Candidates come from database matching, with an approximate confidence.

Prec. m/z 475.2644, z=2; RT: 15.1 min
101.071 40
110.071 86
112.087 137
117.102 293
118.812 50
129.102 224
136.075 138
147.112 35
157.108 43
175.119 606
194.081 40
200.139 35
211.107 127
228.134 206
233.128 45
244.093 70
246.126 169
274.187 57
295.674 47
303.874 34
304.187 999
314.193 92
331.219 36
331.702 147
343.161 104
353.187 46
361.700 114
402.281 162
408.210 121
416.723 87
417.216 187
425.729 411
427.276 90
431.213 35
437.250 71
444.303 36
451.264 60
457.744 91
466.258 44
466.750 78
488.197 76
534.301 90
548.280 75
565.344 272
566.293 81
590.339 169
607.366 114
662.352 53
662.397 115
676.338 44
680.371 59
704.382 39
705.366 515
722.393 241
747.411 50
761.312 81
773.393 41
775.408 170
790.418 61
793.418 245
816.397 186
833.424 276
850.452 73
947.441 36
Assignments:
175.12 y(1)
331.22 y(2)
444.30 y(3)
607.37 y(4)
304.19 y(4)++
722.39 y(5)
361.70 y(5)++
850.45 y(6)
425.73 y(6)++
228.13 b(2)
343.16 b(3)
775.41 b(6)
157.11 y(1)-H2O
314.19 y(2)-NH3
427.28 y(3)-NH3
590.34 y(4)-NH3
295.67 y(4)-NH3++
704.38 y(5)-H2O
705.37 y(5)-NH3
353.19 y(5)-NH3++
833.42 y(6)-NH3
416.72 y(6)-H2O++
417.22 y(6)-NH3++
211.11 b(2)-NH3
200.14 a(2)
747.41 a(6)
466.26 parent-H2O++
466.75 parent-NH3++
244.09 int QD
548.28 int DYLR
101.07 imm. Q
112.09 imm. R-NH3
136.08 imm. Y
Match: VQDYLRR
Confidence in the match: near certain, 99%
Not ruled out: -
Precursor error: +0.1 ppm
Matched intensity: 63%
Protein match: UTP--glucose-1-phosphate uridylyltransferase (UGP2, Q16851)
Protein positions: 439-445
Protein's organism: Homo sapiens
Residues whose order the peaks leave open: none

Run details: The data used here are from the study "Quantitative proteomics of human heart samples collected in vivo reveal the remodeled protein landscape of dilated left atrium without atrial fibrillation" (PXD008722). Material from Homo sapiens was analysed. Sample details: material: right atrium biopsy; clinical group: mitral valve regurgitation; fraction: 12. Digestion protease: trypsin. Measured on Q Exactive (HCD).